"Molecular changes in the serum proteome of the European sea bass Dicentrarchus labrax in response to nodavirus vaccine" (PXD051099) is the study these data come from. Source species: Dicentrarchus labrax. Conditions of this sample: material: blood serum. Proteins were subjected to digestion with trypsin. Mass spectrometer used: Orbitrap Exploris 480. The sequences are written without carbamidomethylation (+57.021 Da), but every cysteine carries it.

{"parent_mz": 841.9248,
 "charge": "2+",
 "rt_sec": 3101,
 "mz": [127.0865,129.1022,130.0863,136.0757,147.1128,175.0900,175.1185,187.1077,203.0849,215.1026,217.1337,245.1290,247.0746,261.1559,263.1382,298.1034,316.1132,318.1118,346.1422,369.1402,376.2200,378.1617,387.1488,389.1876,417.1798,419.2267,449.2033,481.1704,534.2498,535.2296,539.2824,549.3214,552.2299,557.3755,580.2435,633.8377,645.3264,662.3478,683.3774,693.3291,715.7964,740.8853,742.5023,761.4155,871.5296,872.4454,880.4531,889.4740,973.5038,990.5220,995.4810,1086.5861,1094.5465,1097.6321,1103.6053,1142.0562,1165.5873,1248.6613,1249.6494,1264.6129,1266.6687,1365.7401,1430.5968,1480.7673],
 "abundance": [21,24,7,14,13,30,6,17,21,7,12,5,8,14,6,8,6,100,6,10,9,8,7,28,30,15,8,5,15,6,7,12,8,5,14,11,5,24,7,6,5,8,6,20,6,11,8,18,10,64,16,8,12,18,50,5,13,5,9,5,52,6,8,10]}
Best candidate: AMDVYLTQVKDSANK
Est. probability: 0.99
Other candidates: none
PTMs: none
Share of listed intensity explained: 75%
Protein match: Apolipoprotein A-I (LOC127362115, A0A8P4GDQ8)
Position in protein: 35-49
Specificity: one end was not made by the enzyme
Fragment annotation:
b3 318.1118
y9 990.5220
y11 1266.6687
y10 1103.6053
b4 417.1798
a2 175.0900
a4 389.1876
y6 662.3478
y1-H2O 129.1022
b2 203.0849
y7 761.4155
y8 889.4740
internal DV-CO 187.1077
y4 419.2267
y5 534.2498
y2 261.1559
b5 580.2435
imm(Y) 136.0757
y1 147.1128
y8-NH3 872.4454
y11^2+ 633.8377
y13 1480.7673
y9-NH3 973.5038
internal VYL 376.2200
y11-NH3 1249.6494
y13^2+ 740.8853
internal MD 247.0746
y10-NH3 1086.5861
y12^2+ 683.3774
y1-NH3 130.0863
internal DV 215.1026
internal VY 263.1382
y12 1365.7401
internal MDV 346.1422
b6 693.3291
y11-H2O 1248.6613
y6-NH3 645.3264
b11 1264.6129